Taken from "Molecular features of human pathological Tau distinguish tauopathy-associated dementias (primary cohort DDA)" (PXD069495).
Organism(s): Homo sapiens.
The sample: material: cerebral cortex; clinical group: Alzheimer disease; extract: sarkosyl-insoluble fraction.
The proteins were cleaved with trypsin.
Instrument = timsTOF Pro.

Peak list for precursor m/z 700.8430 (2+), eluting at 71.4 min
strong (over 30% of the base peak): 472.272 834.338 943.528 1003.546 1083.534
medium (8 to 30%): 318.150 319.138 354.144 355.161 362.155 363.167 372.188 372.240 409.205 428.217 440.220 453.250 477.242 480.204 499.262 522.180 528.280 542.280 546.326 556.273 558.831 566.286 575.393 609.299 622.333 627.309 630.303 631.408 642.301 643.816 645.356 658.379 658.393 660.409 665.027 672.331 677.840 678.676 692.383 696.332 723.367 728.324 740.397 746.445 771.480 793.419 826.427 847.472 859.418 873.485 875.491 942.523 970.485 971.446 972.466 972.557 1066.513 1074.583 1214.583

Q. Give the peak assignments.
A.
318.15 → y3+ +MPA
428.22 → b4+
556.27 → b5+ +Q
627.31 → b6+ +A
740.40 → b7+ +I
1083.53 → b10+ +DDL
1214.58 → b11+ +M
609.30 → b6-H2O+
723.37 → b7-NH3+
1066.51 → b10-NH3+
528.28 → a5+

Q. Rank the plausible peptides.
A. LEQGQAIDDLMPA
Certainty: confident, 99%
Also possible: -

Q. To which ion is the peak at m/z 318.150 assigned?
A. For m/z 318.150, the assignment is y3+: the last 3 residues (MPA), charge 1+.